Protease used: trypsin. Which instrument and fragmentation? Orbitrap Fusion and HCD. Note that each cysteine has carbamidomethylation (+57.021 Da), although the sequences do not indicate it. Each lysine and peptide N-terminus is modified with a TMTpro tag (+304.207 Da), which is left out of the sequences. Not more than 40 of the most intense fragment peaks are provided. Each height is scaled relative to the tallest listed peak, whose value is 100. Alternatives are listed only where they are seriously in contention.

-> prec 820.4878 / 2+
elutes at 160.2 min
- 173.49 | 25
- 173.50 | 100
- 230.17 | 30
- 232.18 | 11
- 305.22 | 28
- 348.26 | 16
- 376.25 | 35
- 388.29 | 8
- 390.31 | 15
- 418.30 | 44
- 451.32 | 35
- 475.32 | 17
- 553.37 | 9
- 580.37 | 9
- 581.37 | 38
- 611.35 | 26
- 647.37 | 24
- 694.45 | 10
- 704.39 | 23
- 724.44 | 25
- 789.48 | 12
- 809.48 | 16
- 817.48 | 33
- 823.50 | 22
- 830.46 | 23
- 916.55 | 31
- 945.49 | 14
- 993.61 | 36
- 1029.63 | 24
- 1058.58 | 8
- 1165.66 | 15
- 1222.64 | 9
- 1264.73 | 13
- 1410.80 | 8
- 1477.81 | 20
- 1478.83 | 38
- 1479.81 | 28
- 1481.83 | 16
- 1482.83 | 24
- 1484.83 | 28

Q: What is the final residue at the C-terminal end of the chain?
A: K, that is, lysine.

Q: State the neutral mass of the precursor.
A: Evaluating 2 × (m/z − 1.00728) gives 1638.961 Da.

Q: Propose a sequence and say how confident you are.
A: AVGDGIVLCK
Assignment confidence: 0.99

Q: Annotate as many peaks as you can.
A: 451.32 = y1 | 611.35 = y2 | 724.44 = y3 | 823.50 = y4 | 993.61 = y6 | 1165.66 = y8 | 1264.73 = y9 | 376.25 = b1 | 475.32 = b2 | 647.37 = b4 | 704.39 = b5 | 817.48 = b6 | 916.55 = b7 | 1029.63 = b8 | 348.26 = a1 | 789.48 = a6 | 305.22 = tag ion

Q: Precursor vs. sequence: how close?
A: Calculated m/z: 820.4885; error: -0.8 ppm.

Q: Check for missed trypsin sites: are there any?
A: None.

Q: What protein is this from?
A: Plastin-2 (Lcp1, Q61233), residues 156 to 165 (shared; other genes: 1).